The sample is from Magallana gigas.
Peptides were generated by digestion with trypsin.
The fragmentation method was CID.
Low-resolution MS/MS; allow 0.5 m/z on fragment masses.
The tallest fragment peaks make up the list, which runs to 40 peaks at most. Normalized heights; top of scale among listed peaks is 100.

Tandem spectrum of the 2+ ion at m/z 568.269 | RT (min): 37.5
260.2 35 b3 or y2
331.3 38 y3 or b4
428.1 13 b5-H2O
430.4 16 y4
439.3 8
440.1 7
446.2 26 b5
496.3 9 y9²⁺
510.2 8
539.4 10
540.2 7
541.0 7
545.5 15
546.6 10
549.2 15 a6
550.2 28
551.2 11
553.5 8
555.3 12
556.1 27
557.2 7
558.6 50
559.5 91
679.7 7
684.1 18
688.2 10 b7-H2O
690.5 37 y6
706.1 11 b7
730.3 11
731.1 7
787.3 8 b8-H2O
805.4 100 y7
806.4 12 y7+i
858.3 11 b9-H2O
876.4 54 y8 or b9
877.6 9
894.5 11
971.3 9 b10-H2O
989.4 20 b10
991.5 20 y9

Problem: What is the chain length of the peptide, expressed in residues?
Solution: Residue count: 11.

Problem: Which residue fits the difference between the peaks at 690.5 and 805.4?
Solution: The observed gap, 114.9, agrees with the residue mass of aspartate (D), 115.0.

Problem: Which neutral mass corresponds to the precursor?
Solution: The expression (m/z − 1.00728) × 2 evaluates to 1134.523 Da.

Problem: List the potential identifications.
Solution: SGDADMEVALK [very high]

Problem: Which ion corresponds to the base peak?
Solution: What appears at m/z 805.4 is y7, namely the last 7 residues (DMEVALK), charge 1+.